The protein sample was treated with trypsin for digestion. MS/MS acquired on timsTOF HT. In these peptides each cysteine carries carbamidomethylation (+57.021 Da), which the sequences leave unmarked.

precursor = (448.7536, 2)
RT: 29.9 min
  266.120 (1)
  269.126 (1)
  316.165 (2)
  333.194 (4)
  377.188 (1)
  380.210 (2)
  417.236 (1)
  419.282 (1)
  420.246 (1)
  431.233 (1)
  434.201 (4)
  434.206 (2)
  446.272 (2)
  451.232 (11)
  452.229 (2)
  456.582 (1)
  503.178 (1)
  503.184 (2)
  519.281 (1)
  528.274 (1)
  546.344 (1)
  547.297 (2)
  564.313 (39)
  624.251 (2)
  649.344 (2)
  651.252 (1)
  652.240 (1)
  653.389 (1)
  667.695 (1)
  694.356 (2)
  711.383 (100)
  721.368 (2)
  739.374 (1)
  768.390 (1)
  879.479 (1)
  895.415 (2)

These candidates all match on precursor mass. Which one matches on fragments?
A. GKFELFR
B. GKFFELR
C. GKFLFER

C
The counts of b and y ions that match are 4 for A, 4 for B and 6 for C.

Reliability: very strong, 99%
Fragment ions:
b3-NH3: 316.165
b3: 333.194
y6++: 420.246
y3-NH3: 434.206
b4: 446.272
y3: 451.232
y4-NH3: 547.297
y4: 564.313
y5-NH3: 694.356
y5: 711.383